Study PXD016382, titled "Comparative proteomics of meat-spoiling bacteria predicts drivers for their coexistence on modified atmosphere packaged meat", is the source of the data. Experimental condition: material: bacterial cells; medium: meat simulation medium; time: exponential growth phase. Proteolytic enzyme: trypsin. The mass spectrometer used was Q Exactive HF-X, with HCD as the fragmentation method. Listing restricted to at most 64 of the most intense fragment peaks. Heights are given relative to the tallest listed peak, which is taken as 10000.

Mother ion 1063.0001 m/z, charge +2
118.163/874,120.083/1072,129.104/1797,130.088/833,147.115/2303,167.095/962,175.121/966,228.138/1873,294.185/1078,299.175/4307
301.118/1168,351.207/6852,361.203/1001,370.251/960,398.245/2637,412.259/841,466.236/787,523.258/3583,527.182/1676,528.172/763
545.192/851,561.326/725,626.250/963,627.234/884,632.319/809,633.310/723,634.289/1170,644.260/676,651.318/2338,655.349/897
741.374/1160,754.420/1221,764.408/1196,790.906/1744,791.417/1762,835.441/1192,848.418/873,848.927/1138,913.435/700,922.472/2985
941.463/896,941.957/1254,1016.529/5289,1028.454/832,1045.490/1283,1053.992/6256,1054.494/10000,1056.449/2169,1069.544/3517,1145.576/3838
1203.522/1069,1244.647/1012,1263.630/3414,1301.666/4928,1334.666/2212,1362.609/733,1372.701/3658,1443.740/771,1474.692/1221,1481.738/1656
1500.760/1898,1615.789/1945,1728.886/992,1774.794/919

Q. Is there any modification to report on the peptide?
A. Yes, it bears carbamidomethylation on H9.

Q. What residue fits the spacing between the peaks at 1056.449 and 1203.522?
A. The separation is 147.073, consistent with phenylalanine (F) at residue mass 147.068.

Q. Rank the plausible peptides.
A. ENGEDVFAH(cam)FSAIQGDGFK (confidence 90%)

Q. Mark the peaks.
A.
immonium F 120.083
y1-H2O+ 129.104
y1-NH3+ 130.088
y1+ 147.115
y2+ 294.185
int IQG 299.175
b3+ 301.118
y3+ 351.207
y4+ 466.236
y5+ 523.258
b5-H2O+ 527.182
b5+ 545.192
b6-H2O+ 626.250
b6-NH3+ 627.234
y11++ 632.319
y6-H2O+ 633.310
y6-NH3+ 634.289
b6+ 644.260
y6+ 651.318
y13++ 741.374
y7+ 764.408
y14++ 790.906
y8+ 835.441
y15++ 848.418
y9+ 922.472
y17++ 941.463
y17++ iso1 941.957
a9+ 1028.454
precursor-H2O++ 1053.992
precursor-NH3++ 1054.494
b9+ 1056.449
y10+ 1069.544
b10+ 1203.522
y11+ 1263.630
y12+ 1334.666
b13+ 1474.692
y13+ 1481.738
b16+ 1774.794

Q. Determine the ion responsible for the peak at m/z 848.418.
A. The peak at m/z 848.418 belongs to y15++, i.e. the last 15 residues (DVFAHFSAIQGDGFK), charge 2+.

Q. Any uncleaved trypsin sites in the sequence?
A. Zero.